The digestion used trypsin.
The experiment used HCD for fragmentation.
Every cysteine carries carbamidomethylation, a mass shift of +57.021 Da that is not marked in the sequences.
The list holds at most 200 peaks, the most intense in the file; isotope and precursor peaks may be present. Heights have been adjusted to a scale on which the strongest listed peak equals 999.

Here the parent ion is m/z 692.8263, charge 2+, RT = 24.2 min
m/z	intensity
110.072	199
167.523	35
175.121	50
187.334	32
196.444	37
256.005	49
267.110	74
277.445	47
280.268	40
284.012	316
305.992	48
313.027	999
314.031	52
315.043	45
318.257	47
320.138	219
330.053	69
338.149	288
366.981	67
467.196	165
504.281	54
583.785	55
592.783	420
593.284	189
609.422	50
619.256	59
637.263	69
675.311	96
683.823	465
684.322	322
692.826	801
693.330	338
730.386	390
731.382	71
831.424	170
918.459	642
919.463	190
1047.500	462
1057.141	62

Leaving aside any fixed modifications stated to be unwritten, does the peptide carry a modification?
Negative.

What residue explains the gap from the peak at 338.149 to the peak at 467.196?
The observed gap, 129.047, agrees with the residue mass of glutamate (E), 129.043.

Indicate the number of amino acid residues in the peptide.
Residues: 12.

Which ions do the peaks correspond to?
y1 +R (175.121), y4 +ISE (504.281), y6 +PE (730.386), y7 +T (831.424), y8 +S (918.459), y9 +E (1047.500), y10^2 +H (592.783), b3 +EAH (338.149), b4 +E (467.196), y10-H2O^2 (583.785), b3-H2O (320.138), b6-H2O (637.263), precursor-H2O^2 (683.823), precursor^2 (692.826), int. HE (267.110), H immonium (110.072), y10^2 iso1 (593.284), precursor-H2O^2 iso1 (684.322), precursor^2 iso1 (693.330), y8 iso1 (919.463)

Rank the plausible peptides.
EAHESTPEISER - confident

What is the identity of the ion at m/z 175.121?
The peak at m/z 175.121 is the ion y1, which here means the last residue (R), charge 1+.

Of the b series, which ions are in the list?
b3 and b4.